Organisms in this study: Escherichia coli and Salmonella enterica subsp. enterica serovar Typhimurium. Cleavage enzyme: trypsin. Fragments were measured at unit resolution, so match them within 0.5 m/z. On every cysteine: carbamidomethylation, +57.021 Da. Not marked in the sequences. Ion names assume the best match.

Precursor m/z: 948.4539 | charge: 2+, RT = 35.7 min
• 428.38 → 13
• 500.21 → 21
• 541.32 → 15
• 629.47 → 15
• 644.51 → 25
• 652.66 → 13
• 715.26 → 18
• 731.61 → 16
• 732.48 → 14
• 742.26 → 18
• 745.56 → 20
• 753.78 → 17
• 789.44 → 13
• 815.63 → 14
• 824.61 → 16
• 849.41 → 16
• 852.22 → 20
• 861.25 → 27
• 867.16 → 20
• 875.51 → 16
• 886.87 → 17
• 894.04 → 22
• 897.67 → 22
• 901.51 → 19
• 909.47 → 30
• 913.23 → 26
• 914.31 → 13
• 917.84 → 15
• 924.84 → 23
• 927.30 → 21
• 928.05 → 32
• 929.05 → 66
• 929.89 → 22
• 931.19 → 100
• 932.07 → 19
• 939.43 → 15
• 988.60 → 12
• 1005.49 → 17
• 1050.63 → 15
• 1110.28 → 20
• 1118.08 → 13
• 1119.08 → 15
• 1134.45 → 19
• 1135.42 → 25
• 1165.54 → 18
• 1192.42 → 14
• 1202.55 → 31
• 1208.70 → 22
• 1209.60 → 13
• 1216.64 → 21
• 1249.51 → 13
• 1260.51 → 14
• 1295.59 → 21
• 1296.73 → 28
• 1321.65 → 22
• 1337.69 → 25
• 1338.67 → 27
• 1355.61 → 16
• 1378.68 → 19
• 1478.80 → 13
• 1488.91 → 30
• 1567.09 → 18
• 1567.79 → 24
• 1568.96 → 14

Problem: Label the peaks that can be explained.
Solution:
428.38,y4+
644.51,y6+ +TD
1050.63,y10+
1208.70,y12+ +TG
1337.69,y13+ +E
789.44,b7+
1165.54,b11+
1567.79,b15+
541.32,b5-H2O+
939.43,precursor-H2O++
1209.60,y12+ isotope
1568.96,b15+ isotope

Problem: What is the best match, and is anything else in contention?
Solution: TENTIETGVGYSTDVGPR
Confidence: 99%
Could also be: none

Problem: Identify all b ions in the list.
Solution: b7, b11 and b15.

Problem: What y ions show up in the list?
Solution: y4, y6, y10, y12 and y13.